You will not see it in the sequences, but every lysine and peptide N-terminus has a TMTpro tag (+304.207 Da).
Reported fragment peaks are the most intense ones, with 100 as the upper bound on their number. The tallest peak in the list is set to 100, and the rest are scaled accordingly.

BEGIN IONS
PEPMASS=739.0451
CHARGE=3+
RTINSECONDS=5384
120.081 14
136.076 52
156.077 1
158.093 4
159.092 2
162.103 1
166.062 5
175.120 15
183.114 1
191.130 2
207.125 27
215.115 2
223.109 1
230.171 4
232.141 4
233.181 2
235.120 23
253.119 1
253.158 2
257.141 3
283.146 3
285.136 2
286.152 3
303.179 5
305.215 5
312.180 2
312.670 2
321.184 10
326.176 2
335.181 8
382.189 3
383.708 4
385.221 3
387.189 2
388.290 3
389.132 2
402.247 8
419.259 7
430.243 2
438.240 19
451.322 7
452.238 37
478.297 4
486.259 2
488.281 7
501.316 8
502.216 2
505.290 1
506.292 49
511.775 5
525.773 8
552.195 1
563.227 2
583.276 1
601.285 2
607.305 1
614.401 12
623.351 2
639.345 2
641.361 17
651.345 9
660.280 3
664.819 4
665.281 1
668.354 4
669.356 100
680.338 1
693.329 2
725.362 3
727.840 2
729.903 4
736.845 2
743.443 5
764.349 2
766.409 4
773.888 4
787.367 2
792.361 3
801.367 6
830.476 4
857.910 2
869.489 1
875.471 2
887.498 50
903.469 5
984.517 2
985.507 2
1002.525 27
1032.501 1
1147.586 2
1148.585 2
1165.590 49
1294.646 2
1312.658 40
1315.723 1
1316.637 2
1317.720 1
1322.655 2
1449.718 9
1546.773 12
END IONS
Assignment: NSYPHFYDGSEIVVAGR 99%
Modified residues: only the fixed ones | Share of listed intensity explained: 85% | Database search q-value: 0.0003 | Observed mass: 2214.113 Da
Peak assignments: 120.081 immonium F, 136.076 immonium Y, 158.093 y1-17, 175.120 y1, 207.125 internal-PH-28, 215.115 y2-17, 232.141 y2, 235.120 internal-PH, 257.141 internal-HF-28, 285.136 internal-HF, 286.152 y3-17, 303.179 y3, 305.215 cleaved tag, 382.189 internal-PHF, 385.221 y4-17, 387.189 internal-GSEI, 389.132 internal-DGSE, 402.247 y4, 419.259 b1, 452.238 b5^2, 478.297 a2, 488.281 b2-18, 501.316 y5, 506.292 b2, 525.773 b6^2, 563.227 internal-HFYD, 607.305 b7^2, 614.401 y6, 641.361 a3, 651.345 b3-18, 660.280 internal-PHFYD, 664.819 b8^2, 669.356 b3, 693.329 b9^2, 725.362 y13^2, 727.840 b10-18^2, 736.845 b10^2, 743.443 y7, 766.409 b4, 773.888 y14^2, 792.361 b11-18^2, 801.367 b11^2, 830.476 y8, 857.910 b12^2, 869.489 y9-18, 875.471 a5, 887.498 y9, 903.469 b5, 984.517 y10-18, 985.507 y10-17, 1002.525 y10, 1147.586 y11-18, 1148.585 y11-18 isotope, 1165.590 y11, 1294.646 y12-18, 1312.658 y12, 1449.718 y13, 1546.773 y14

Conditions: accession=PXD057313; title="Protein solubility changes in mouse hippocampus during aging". The sample analysed here came from Mus musculus. Enzymatic digestion was performed using trypsin. Mass spectrometer: Orbitrap Exploris 480. Fragmentation method: HCD.